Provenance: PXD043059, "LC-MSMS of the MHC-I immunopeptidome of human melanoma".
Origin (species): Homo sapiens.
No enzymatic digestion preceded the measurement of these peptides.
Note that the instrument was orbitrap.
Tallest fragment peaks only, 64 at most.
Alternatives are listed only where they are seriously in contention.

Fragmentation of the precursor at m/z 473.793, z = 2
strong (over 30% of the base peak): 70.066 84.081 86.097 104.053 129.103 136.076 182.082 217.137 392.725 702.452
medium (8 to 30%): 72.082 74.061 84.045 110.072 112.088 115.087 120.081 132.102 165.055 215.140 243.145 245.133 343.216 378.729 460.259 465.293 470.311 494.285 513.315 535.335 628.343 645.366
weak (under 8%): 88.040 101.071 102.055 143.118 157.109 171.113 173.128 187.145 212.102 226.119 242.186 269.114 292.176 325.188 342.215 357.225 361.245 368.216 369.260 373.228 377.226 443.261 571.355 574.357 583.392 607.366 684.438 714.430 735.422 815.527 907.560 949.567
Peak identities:
ion	m/z
y1 +L	132.102
y3 +KT	361.245
y5 +VN	574.357
y6 +K	702.452
b2 +ML	245.133
b3 +K	373.228
b6 +VNK	714.430
y2-H2O	215.140
y6-H2O	684.438
y6-NH3++	343.216
a2	217.137
int(KVN)	342.215
int(VNKT)	443.261
int(KVNK)	470.311
imm(V)	72.082
imm(T)	74.061
imm(K-NH3)	84.081
imm(L/I)	86.097
imm(M)	104.053
Match: MLKVNKTL
Certainty: very high
Other contenders: none found
Modifications: none; Formula: C42H79N11O11S; Calculated mass: 945.5681 Da; Share of listed intensity explained: 38%; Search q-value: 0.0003; Neutral mass: 945.571 Da; Order not shown by the fragments: M1-L2, V4-N5